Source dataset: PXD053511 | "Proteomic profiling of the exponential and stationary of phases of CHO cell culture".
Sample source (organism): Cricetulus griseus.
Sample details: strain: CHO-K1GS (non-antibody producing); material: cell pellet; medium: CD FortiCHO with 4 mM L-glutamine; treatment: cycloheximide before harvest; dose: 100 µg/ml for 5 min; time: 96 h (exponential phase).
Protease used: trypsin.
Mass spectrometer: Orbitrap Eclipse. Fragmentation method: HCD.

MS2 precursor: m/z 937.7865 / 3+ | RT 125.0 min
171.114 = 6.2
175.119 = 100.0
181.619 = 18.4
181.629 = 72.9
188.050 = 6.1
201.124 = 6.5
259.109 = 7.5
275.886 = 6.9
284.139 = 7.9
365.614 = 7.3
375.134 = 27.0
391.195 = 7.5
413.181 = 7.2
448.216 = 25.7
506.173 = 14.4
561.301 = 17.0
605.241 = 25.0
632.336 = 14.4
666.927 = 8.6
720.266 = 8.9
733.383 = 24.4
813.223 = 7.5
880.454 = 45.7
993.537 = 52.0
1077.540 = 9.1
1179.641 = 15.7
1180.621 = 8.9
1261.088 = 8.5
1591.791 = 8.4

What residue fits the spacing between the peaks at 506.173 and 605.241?
A difference of 99.068 is observed; it matches valine (V), residue mass 99.068.

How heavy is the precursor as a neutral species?
2810.338 Da, found by subtracting 1.00728 from the m/z and multiplying the difference by 3.

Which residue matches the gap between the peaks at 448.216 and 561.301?
Spacing 113.085 -> leucine or isoleucine (L/I), residue mass 113.084.

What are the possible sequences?
- DMQMVDLQTGTPWESVIFTALGTDR, probability 0.99

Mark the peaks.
{"y1+": 175.12, "y9+": 993.54, "y8+": 880.45, "b3+": 375.13, "y4+": 448.22, "b5+": 605.24, "y7+": 733.38, "y5+": 561.30, "y11+": 1179.64, "y6+": 632.34, "b4+": 506.17, "b6+": 720.27, "internal PW": 284.14, "y3+": 391.20, "internal PWE": 413.18, "internal LG": 171.11}

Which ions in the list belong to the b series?
b3, b4, b5 and b6.

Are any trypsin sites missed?
Missed cleavages: none.